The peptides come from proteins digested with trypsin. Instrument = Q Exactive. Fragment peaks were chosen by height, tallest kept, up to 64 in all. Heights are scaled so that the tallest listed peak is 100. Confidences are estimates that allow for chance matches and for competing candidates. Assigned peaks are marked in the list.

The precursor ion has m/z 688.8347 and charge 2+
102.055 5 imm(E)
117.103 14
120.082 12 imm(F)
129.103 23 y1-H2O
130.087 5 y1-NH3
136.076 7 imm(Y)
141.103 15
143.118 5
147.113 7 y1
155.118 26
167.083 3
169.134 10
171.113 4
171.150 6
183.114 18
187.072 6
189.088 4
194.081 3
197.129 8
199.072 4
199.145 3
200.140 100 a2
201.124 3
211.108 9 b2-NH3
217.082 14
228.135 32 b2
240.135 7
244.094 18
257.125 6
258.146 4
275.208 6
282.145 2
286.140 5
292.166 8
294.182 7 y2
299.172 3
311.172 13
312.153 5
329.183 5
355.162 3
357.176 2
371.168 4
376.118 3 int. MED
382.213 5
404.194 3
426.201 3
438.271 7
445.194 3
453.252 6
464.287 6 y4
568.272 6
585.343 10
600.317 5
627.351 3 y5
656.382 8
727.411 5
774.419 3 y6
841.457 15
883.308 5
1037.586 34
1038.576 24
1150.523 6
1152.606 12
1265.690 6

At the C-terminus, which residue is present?
Lysine, K.

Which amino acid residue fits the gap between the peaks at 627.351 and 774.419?
The spacing comes out at 147.068. That corresponds to phenylalanine (F), residue mass 147.068.

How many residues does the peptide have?
11 amino acid residues.

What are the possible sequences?
VQMEDFYGIFK 0.99

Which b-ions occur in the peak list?
b2.

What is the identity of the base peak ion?
mz=200.140; ion=a2; description=the first 2 residues (VQ), charge 1+, minus CO